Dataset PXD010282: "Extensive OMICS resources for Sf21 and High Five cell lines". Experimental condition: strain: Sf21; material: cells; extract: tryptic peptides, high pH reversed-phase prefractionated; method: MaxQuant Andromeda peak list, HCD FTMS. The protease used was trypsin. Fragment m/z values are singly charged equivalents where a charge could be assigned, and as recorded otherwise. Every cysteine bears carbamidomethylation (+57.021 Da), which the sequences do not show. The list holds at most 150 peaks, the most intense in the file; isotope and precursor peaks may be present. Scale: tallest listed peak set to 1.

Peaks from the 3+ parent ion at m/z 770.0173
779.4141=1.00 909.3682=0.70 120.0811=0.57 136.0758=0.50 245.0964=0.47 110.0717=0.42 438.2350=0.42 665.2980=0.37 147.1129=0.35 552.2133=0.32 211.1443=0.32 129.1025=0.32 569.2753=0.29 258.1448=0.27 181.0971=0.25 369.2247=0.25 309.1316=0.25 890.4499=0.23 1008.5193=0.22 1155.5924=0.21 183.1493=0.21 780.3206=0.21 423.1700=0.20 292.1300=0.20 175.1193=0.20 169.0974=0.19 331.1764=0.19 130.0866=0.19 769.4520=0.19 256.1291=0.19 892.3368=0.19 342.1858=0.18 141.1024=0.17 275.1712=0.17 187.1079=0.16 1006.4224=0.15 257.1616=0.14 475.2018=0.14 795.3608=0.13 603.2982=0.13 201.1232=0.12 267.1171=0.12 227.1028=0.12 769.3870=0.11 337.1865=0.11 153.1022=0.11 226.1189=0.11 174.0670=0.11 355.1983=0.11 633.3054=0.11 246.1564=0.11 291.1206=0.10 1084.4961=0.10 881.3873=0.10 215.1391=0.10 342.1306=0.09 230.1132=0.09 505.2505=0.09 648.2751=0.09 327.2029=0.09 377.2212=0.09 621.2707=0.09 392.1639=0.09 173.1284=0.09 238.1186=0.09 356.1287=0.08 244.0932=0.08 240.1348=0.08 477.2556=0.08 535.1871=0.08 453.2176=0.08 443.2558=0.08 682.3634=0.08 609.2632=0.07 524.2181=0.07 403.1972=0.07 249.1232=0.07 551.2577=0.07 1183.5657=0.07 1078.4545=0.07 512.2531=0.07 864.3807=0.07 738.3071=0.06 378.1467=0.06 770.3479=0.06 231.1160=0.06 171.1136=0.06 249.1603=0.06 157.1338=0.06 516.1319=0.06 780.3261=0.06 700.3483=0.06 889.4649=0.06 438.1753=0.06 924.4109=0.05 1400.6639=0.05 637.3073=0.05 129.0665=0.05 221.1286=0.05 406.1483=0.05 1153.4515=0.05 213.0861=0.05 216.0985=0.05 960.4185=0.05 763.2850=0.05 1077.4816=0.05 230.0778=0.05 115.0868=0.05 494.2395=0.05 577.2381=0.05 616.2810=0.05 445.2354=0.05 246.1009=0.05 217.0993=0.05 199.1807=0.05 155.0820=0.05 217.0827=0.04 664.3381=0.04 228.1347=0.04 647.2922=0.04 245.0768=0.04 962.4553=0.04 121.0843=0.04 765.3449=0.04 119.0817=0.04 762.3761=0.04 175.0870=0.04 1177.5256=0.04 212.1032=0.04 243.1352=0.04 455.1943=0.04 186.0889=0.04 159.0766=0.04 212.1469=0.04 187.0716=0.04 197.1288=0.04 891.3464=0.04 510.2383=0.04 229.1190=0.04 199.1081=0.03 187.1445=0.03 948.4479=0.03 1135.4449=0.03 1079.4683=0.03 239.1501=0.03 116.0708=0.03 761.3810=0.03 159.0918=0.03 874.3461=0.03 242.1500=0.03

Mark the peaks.
147.11 → y1 +K
275.17 → y2 +Q
438.24 → y3 +Y
569.28 → y4 +M
682.36 → y5 +L
779.41 → y6 +P
1008.52 → y8 +TQ
1155.59 → y9 +F
700.35 → y11²⁺ +PM(+15.99)
309.13 → b3 +NGH
423.17 → b4 +N
552.21 → b5 +E
665.30 → b6 +I
780.33 → b7 +D
909.37 → b8 +E
455.19 → b8²⁺
1006.42 → b9 +P
1153.45 → b10 +M(+15.99)
577.24 → b10²⁺
129.10 → y1-H2O
130.09 → y1-NH3
257.16 → y2-H2O
258.14 → y2-NH3
762.38 → y6-NH3
890.45 → y7-NH3
291.12 → b3-H2O
406.15 → b4-NH3
535.19 → b5-NH3
647.29 → b6-H2O
648.28 → b6-NH3
891.35 → b8-H2O
892.34 → b8-NH3
1135.44 → b10-H2O
524.22 → a5
637.31 → a6
183.15 → internal-PL-CO
199.11 → internal-EP-CO
201.12 → internal-ID-CO
211.14 → internal-PL
212.10 → internal-TQ-H2O
215.14 → internal-EI-CO
216.10 → internal-NE-CO
217.08 → internal-DE-CO
217.10 → internal-PM(+15.99)-CO
221.13 → internal-FT-CO
226.12 → internal-QP
227.10 → internal-EP
229.12 → internal-ID
230.11 → internal-TQ
243.14 → internal-EI
244.09 → internal-NE
245.08 → internal-DE
245.10 → internal-PM(+15.99)
249.12 → internal-FT
292.13 → internal-YQ
342.13 → internal-DEP
342.19 → internal-PLM
392.16 → internal-PM(+15.99)F
438.18 → internal-GHNE
494.24 → internal-HNEI
505.25 → internal-PLMY
621.27 → internal-PM(+15.99)FTQ
633.31 → internal-PLMYQ
110.07 → imm(H)
120.08 → imm(F)
136.08 → imm(Y)
121.08 → imm(F) M+1
212.15 → internal-PL M+1
246.10 → internal-PM(+15.99) M+1

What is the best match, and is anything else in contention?
NGHNEIDEPM(+15.99)FTQPLMYQK (confidence 99%)

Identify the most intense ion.
Peak at m/z 779.4141, assigned y6: the last 6 residues (PLMYQK), charge 1+.

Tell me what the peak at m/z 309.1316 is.
The annotation at m/z 309.1316 is b3, which stands for the first 3 residues (NGH), charge 1+.